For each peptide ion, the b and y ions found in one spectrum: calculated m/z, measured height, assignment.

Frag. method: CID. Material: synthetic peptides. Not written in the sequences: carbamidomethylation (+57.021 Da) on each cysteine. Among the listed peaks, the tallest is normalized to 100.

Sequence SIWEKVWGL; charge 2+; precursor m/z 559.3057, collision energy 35
189.123 5 y2
201.123 12 b2
366.208 1 y6++
372.208 1 b6++
375.203 11 y3
387.203 5 b3
459.248 100 y7++
465.248 1 b7++
474.271 29 y4
493.758 49 b8++
516.245 8 b4
602.366 7 y5
644.340 3 b5
731.409 13 y6
743.409 16 b6
917.488 54 y7
929.488 17 b7
986.509 9 b8

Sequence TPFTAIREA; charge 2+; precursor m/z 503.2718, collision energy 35
199.108 15 b2
219.098 2 y2
280.164 1 y5++
330.687 1 y6++
346.176 25 b3
375.199 26 y3
394.227 12 b7++
404.222 38 y7++
447.224 19 b4
452.748 90 y8++
458.748 48 b8++
488.283 56 y4
518.261 9 b5
559.320 100 y5
631.345 7 b6
660.367 78 y6
787.446 10 b7
807.436 64 y7
904.489 2 y8
916.489 1 b8

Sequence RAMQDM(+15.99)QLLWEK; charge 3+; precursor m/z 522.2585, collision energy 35
147.113 1 y1
180.097 1 b3++
228.146 3 b2
244.126 4 b4++
276.155 24 y2
288.163 8 y4++
301.639 3 b5++
344.705 10 y5++
359.186 9 b3
375.157 53 b6++
408.734 18 y6++
439.186 34 b7++
462.235 59 y3
482.252 38 y7++
487.245 50 b4
495.728 81 b8++
539.766 10 y8++
552.270 80 b9++
575.319 100 y4
602.271 18 b5
645.310 33 b10++
669.315 6 y10++
688.403 43 y5
704.834 1 y11++
709.831 47 b11++
749.307 10 b6
816.461 32 y6
877.365 12 b7
963.497 2 y7
990.450 4 b8
1078.524 2 y8
1103.534 3 b9

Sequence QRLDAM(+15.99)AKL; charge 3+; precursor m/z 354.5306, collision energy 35
132.102 20 y1
143.087 2 b2++
166.121 1 y3++
239.638 31 y4++
257.143 8 b4++
260.197 7 y2
275.157 58 y5++
285.167 8 b2
292.661 20 b5++
331.234 100 y3
332.670 24 y6++
366.179 24 b6++
389.212 13 y7++
398.251 3 b3
401.697 3 b7++
465.745 62 b8++
467.263 22 y8++
478.269 35 y4
513.278 59 b4
549.307 15 y5
584.315 16 b5
664.333 2 y6
731.350 1 b6
777.417 1 y7
802.388 4 b7

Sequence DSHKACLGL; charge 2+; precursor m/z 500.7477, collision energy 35
189.123 6 y2
203.066 1 b2
270.132 1 b5++
302.207 5 y3
331.189 2 y6++
340.125 8 b3
350.148 2 b6++
399.718 100 y7++
406.690 28 b7++
435.200 32 b8++
443.234 63 y8++
462.238 14 y4
468.220 13 b4
533.275 5 y5
539.257 7 b5
661.370 31 y6
699.288 10 b6
798.429 6 y7
812.372 10 b7
869.393 3 b8
885.461 1 y8

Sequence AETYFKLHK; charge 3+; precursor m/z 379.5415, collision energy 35
147.113 1 y1
199.132 1 y3++
201.087 17 b2
263.179 1 y4++
284.172 1 y2
302.135 3 b3
336.713 1 y5++
370.684 4 b6++
397.256 1 y3
418.245 3 y6++
465.198 1 b4
468.769 100 y7++
495.756 4 b8++
533.290 12 y8++
612.266 1 b5
672.419 2 y5
740.361 1 b6
835.482 1 y6
853.445 1 b7
936.530 1 y7

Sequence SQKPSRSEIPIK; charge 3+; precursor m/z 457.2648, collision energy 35
147.113 9 y1
179.128 1 y3++
216.098 21 b2
221.126 1 b4++
235.670 1 y4++
260.197 1 y2
300.192 1 y5++
342.693 3 b6++
344.193 2 b3
357.250 10 y3
421.758 1 y7++
441.246 2 b4
450.730 5 b8++
465.274 1 y8++
470.334 7 y4
507.272 21 b9++
513.801 100 y9++
528.278 1 b5
555.799 24 b10++
577.848 87 y10++
599.376 3 y5
612.341 52 b11++
641.878 1 y11++
684.379 1 b6
686.408 3 y6
771.411 1 b7
842.509 1 y7
900.453 1 b8
929.541 1 y8
1013.537 4 b9
1026.594 1 y9
1110.590 1 b10
1154.689 1 y10

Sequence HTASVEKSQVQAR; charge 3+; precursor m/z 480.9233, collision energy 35
155.579 1 b3++
175.119 4 y1
199.095 1 b4++
237.145 1 y4++
239.114 28 b2
246.156 6 y2
301.174 1 y5++
310.151 2 b3
313.151 2 b6++
344.690 18 y6++
374.215 27 y3
377.198 2 b7++
397.183 3 b4
408.738 21 y7++
420.714 7 b8++
473.259 34 y8++
473.283 34 y4
496.251 5 b5
522.793 5 y9++
534.278 2 b10++
566.309 25 y10++
598.307 2 b11++
601.342 100 y5
601.828 100 y11++
625.294 24 b6
633.826 4 b12++
652.352 67 y12++
688.374 59 y6
753.389 14 b7
816.469 7 y7
840.421 1 b8
945.511 3 y8
968.480 1 b9
1044.580 1 y9
1067.548 1 b10
1131.612 1 y10
1195.607 1 b11

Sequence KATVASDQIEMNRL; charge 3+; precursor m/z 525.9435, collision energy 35
151.097 1 b3++
200.139 1 b2
236.150 1 b5++
267.147 1 y4++
288.203 1 y2
301.187 1 b3
331.668 1 y5++
337.179 1 b7++
388.210 1 y6++
400.255 1 b4
401.209 1 b8++
402.246 2 y3
452.239 1 y7++
457.751 3 b9++
471.293 1 b5
509.753 1 y8++
533.286 3 y4
553.269 1 y9++
558.325 1 b6
587.792 1 b11++
588.788 1 y10++
638.322 1 y11++
662.329 6 y5
673.352 1 b7
688.846 1 y12++
722.864 4 b13++
724.364 100 y13++
775.413 1 y6
801.410 3 b8
903.472 1 y7
914.494 1 b9
1018.499 1 y8
1043.537 1 b10

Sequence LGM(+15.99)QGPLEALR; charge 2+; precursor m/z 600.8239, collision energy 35
171.113 1 b2
175.119 5 y1
288.203 9 y2
301.187 1 y5++
318.148 12 b3
349.713 1 y6++
359.240 35 y3
378.224 1 y7++
442.253 3 y8++
446.207 23 b4
488.283 30 y4
503.228 15 b5
515.771 71 y9++
544.282 22 y10++
601.367 1 y5
698.420 68 y6
713.365 9 b7
755.441 100 y7
842.408 15 b8
883.500 54 y8
913.445 7 b9
1026.529 14 b10
1030.535 1 y9
1087.556 2 y10